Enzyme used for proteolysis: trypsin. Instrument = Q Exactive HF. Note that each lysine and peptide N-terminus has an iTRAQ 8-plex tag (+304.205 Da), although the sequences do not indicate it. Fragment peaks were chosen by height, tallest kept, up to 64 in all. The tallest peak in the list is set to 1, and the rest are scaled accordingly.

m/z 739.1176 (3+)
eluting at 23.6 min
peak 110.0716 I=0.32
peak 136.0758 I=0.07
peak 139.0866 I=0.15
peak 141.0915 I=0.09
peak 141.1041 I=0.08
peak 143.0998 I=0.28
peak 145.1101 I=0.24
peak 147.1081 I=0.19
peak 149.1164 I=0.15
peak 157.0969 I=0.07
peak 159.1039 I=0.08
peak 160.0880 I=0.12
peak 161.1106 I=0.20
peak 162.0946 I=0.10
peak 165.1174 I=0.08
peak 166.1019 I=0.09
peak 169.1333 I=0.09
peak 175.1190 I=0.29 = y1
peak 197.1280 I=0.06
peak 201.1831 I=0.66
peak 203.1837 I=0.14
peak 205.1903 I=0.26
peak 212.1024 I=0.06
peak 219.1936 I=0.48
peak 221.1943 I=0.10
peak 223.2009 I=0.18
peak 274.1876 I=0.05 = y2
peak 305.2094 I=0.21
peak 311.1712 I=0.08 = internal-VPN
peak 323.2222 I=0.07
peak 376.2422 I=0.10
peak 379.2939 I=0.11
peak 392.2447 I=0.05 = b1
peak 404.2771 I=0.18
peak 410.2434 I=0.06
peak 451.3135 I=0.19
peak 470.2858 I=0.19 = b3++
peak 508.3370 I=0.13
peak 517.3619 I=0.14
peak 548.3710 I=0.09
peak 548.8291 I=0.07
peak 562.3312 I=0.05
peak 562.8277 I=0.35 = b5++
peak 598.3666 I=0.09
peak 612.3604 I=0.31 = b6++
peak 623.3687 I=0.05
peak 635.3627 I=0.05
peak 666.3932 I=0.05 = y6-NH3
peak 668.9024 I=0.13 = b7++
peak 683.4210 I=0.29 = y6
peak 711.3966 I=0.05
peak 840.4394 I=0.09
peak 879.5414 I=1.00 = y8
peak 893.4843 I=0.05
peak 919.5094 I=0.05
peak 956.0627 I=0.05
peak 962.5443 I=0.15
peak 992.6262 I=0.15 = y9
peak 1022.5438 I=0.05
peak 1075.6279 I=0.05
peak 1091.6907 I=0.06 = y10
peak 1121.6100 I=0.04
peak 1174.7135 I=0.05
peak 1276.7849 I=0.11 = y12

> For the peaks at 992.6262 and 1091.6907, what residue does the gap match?
The spacing of 99.0645 matches valine (V), whose residue mass is 99.0684.

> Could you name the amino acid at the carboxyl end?
R, that is, arginine.

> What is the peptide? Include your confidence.
1) SKDGQVIPVPNVVVR (99%)

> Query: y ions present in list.
y1, y2, y6, y8, y9, y10 and y12.